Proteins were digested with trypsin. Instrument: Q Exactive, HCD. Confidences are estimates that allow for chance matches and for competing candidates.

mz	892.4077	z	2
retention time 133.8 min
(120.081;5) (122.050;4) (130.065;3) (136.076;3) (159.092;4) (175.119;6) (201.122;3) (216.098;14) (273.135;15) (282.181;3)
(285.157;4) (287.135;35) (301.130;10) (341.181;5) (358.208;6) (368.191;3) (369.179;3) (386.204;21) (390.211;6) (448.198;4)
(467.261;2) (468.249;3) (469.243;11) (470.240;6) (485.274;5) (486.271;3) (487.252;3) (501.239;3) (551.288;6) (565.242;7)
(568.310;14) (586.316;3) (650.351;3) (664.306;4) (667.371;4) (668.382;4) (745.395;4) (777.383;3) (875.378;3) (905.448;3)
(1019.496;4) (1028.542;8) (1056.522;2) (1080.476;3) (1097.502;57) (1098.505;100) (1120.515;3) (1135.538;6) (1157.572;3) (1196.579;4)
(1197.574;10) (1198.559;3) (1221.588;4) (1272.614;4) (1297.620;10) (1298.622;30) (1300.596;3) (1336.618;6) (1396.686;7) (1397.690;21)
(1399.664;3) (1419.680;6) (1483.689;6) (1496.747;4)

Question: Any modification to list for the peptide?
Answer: Yes. Modification list: oxidation on M13.

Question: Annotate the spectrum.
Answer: a(2) at 273.14; b(2) at 301.13; y(4) at 565.24; y(1) at 175.12; y(11) at 1336.62; y(12)-CH4SO at 1419.68; y(12) at 1483.69; imm. F at 120.08; y(11)-CH4SO at 1272.61; y(5) at 664.31; b(3) at 448.20; y(10) at 1221.59; y(8) at 1019.50; imm. W at 159.09; b(9) at 1120.52; y(7) at 905.45; y(4)-CH4SO at 501.24

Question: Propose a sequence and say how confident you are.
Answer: NWFDTTNQLVNEM[+15.9949]R
ID confidence: high

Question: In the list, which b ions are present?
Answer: b2, b3 and b9.

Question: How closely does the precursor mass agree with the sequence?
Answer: The calculated m/z comes out at 892.4070, for an error of +0.7 ppm.